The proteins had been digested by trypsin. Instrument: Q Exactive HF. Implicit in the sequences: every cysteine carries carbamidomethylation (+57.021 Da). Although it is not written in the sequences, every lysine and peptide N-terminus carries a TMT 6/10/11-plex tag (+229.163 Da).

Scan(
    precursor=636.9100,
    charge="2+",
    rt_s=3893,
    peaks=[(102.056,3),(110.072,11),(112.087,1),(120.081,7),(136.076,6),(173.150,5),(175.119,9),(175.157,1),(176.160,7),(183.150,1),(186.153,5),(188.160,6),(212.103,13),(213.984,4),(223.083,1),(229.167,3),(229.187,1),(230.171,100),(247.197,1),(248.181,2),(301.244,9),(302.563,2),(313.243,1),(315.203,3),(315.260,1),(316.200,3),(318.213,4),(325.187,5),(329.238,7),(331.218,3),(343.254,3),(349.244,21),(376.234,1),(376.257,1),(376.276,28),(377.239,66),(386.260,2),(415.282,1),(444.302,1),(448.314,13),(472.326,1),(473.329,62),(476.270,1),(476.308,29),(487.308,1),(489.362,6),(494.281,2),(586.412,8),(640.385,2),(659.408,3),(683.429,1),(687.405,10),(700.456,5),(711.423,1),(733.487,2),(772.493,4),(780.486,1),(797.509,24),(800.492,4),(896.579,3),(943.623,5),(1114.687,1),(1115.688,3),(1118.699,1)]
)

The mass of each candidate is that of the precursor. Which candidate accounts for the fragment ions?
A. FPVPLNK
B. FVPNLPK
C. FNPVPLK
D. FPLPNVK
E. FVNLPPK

Candidate B, FVPNLPK.

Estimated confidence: secure, 99%
Fragment matches: 120.081 is imm(F); 212.103 is internal PN; 230.171 is intact tag; 325.187 is internal PNL; 349.244 is a1; 376.276 is y1; 377.239 is b1; 448.314 is a2; 473.329 is y2; 476.308 is b2; 586.412 is y3; 659.408 is a4; 683.429 is y4-NH3; 687.405 is b4; 700.456 is y4; 772.493 is a5; 780.486 is y5-NH3; 797.509 is y5; 800.492 is b5; 896.579 is y6